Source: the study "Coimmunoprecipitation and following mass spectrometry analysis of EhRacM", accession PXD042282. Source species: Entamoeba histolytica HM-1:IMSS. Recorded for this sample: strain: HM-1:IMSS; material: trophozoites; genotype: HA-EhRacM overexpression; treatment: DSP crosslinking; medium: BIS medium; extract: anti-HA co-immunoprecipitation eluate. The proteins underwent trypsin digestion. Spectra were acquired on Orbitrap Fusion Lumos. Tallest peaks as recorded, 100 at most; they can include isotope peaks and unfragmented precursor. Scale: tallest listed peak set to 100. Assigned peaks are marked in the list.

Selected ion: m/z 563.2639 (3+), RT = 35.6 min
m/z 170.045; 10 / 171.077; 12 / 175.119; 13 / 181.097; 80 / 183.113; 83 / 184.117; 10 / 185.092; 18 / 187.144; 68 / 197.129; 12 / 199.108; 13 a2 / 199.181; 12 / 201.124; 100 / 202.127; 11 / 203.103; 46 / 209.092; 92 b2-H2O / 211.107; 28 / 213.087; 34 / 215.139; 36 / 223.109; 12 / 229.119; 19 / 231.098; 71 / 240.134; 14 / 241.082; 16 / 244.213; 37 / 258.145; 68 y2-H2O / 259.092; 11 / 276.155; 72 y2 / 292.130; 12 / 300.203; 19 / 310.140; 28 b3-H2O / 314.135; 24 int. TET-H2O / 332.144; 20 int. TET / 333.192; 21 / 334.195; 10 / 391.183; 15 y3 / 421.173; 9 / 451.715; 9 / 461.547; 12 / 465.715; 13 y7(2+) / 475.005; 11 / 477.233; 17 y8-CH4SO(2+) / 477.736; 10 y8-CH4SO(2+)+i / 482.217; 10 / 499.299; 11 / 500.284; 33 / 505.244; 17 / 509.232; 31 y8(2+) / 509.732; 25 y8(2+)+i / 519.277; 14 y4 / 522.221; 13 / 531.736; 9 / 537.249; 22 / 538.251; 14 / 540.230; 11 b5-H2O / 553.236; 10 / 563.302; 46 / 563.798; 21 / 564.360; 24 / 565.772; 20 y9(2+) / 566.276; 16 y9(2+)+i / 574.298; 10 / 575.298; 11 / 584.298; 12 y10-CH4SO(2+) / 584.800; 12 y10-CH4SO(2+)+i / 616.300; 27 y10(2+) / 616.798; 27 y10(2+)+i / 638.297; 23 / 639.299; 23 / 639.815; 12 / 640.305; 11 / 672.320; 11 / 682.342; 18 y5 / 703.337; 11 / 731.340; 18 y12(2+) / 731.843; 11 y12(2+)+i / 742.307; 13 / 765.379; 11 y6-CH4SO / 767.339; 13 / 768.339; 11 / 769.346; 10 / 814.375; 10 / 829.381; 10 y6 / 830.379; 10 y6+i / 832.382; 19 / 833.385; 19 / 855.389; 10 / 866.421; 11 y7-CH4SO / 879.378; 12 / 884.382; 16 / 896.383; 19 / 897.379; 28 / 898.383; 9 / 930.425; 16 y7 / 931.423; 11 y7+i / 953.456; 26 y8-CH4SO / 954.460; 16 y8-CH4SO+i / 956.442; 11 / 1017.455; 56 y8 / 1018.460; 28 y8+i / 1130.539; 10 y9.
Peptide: EPTETLSTM(ox)YKDEK (0.99)
Monoisotopic mass: 1686.7658 Da
Mass error: +2.4 ppm
Share of listed intensity explained: 37%
Backbone bonds with an ion: 10 of 13
From protein: Methionine aminopeptidase 2 (EHI_126880, C4LWW4)
Position in protein: 50-63
Taxon: Entamoeba histolytica
Neutral mass: 1686.770 Da
Stretches of unproven order: E1-P2, T3-E4, E13-K14
Likely also present: EVEETGM(ox)WK, charge 2, m/z 562.75; its peaks: b2 229.119, y2 333.192, y4 537.249, y5 638.297, y6 767.339, y7 896.383